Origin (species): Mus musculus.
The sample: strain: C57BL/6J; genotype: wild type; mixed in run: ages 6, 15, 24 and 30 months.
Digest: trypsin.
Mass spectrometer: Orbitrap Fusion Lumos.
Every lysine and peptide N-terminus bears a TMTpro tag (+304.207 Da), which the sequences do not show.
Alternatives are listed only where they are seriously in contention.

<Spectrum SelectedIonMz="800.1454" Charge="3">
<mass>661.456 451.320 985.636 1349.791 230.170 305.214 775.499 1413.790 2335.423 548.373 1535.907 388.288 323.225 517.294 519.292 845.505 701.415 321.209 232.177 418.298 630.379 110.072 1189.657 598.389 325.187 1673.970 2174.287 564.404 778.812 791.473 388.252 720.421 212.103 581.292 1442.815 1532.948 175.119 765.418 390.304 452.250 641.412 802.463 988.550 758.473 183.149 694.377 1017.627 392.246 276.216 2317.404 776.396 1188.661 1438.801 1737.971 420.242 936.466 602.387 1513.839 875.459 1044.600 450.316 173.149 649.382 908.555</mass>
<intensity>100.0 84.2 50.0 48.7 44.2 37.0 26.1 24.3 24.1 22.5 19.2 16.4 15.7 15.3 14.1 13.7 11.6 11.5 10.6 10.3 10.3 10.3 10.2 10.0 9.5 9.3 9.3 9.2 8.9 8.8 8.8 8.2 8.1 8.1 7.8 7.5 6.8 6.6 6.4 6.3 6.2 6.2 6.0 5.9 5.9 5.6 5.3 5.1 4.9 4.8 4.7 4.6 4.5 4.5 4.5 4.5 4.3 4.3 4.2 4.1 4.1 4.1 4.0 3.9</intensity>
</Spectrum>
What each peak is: 451.320 y1 | 564.404 y2 | 661.456 y3 | 775.499 y4 | 388.252 y4++ | 985.636 y6 | 452.250 b1 | 581.292 b2 | 694.377 b3 | 765.418 b4 | 1413.790 b7 | 1737.971 b10 | 758.473 y4-NH3 | 517.294 b2-CH4SO | 630.379 b3-CH4SO | 701.415 b4-CH4SO | 802.463 b5-CH4SO | 1349.791 b7-CH4SO | 1673.970 b10-CH4SO | 778.812 parent-CH4SO+++ | 325.187 internal PLN | 649.382 internal TKD | 720.421 internal ATKD | 305.214 intact tag
Possible sequences:
1. M[+15.9949]EIATKDPLNPIK (99%)
PTMs: oxidation on M1 | Elemental formula: C89[13C]21H187N19[15N]6O30S | Monoisotopic mass: 2397.4123 Da | Precursor error: +0.9 ppm | Bond coverage: 9 of 12 | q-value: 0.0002 | Protein: Inorganic pyrophosphatase (Ppa1, Q9D819) | Location: 58-70 | Organism: Mus musculus | Neutral mass: 2397.414 Da | Order not shown by the fragments: T5-D7, P8-L9